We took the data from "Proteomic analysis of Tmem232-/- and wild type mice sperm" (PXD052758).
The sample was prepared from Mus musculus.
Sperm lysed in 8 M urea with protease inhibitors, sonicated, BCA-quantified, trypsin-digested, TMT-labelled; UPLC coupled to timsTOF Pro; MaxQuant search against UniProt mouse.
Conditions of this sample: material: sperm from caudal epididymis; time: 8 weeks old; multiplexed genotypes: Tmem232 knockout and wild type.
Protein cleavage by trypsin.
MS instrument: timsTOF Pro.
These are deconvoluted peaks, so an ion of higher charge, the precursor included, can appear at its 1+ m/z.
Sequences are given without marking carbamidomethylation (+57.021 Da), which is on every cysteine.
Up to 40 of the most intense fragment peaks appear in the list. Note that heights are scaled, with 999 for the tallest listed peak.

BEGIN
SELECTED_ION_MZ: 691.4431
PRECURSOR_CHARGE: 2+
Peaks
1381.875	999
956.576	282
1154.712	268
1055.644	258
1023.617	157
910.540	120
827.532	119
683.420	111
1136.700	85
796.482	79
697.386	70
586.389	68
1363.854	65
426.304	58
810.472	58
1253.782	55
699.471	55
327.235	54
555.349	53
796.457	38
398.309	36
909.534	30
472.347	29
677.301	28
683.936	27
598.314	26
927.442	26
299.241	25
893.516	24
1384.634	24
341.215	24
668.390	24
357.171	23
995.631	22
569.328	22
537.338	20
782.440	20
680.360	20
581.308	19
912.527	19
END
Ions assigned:
* 299.24 = a3
* 327.24 = b3
* 341.22 = internal-LNL
* 398.31 = a4
* 426.30 = b4
* 472.35 = y4
* 537.34 = b5-H2O
* 555.35 = b5
* 586.39 = y5
* 699.47 = y6
* 796.48 = b7
* 827.53 = y7
* 893.52 = b8-NH3
* 910.54 = b8
* 956.58 = y8
* 1023.62 = b9
* 1055.64 = y9
* 1136.70 = b10
* 1154.71 = y10
* 1253.78 = y11
* 1381.88 = parent
ID: KVVVEQLNLLVK 0.99
Modified residues: none
Monoisotopic mass: 1380.8704 Da
Error: +0.9 ppm
Intensity explained: 81%
Bond coverage: 10 of 11
From protein: Mannose-6-phosphate isomerase (Mpi, Q924M7)
Organism: Mus musculus
Precursor neutral mass: 1380.872 Da
Residues the ladder does not order: V11-K12